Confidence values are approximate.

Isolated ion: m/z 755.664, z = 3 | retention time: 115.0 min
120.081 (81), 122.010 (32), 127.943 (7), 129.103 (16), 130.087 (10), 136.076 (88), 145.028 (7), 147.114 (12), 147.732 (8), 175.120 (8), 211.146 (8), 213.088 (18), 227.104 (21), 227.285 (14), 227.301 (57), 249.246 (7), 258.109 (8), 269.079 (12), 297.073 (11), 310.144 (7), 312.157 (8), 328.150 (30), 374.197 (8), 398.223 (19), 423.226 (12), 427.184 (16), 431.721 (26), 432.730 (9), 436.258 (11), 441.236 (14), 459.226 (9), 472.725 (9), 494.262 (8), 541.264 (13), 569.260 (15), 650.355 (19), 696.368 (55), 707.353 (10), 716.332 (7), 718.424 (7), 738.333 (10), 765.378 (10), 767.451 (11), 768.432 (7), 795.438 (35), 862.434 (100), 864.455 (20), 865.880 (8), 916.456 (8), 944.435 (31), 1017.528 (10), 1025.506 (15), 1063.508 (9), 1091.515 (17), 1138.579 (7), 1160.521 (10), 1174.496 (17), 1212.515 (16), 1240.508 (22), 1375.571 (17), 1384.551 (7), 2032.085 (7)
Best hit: ERAPIEVC[Methylthio]FC[Methylthio]YPDVDAAFK [0.99]
Formula: C100H149N23O29S4
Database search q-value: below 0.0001
Precursor neutral mass: 2263.970 Da
Stretches of unproven order: E1-E6, V14-D15, A16-F18
Assigned peaks:
120.081 81 imm(F)
122.010 32 unknown
127.943 7 unknown
129.103 16 y1-H2O
130.087 10 y1-NH3
136.076 88 imm(Y)
145.028 7 unknown
147.114 12 y1
147.732 8 unknown
175.120 8 unknown
211.146 8 internal-PI
213.088 18 internal-PD
227.104 21 unknown
227.285 14 unknown
227.301 57 unknown
249.246 7 unknown
258.109 8 internal-DAA
269.079 12 internal-C[Methylthio]F-CO
297.073 11 internal-C[Methylthio]F
310.144 7 unknown
312.157 8 internal-PDV
328.150 30 unknown
374.197 8 unknown
398.223 19 b7^2+
423.226 12 unknown
427.184 16 internal-PDVD
431.721 26 y8^2+
432.730 9 unknown
436.258 11 y4
441.236 14 unknown
459.226 9 unknown
472.725 9 b8^2+
494.262 8 unknown
541.264 13 unknown
569.260 15 internal-PDVDAA
650.355 19 y6
696.368 55 b6
707.353 10 unknown
716.332 7 unknown
718.424 7 unknown
738.333 10 unknown
765.378 10 y7
767.451 11 unknown
768.432 7 unknown
795.438 35 b7
862.434 100 y8
864.455 20 unknown
865.880 8 unknown
916.456 8 unknown
944.435 31 b8
1017.528 10 unknown
1025.506 15 y9
1063.508 9 a9
1091.515 17 b9
1138.579 7 unknown
1160.521 10 unknown
1174.496 17 y10
1212.515 16 a10
1240.508 22 b10
1375.571 17 unknown
1384.551 7 unknown
2032.085 7 unknown

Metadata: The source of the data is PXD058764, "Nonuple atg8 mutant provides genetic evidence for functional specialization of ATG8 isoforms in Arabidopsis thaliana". Species sampled: Arabidopsis thaliana. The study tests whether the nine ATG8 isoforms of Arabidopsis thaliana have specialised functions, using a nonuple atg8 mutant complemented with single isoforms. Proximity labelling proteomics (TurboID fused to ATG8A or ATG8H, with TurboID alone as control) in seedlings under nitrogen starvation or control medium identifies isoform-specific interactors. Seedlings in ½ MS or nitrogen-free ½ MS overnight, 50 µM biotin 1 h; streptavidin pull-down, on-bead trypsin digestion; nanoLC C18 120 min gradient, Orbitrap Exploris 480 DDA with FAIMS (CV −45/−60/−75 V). Proteins were subjected to digestion with trypsin. Mass spectrometer: Orbitrap Exploris 480. Fragmentation method: HCD.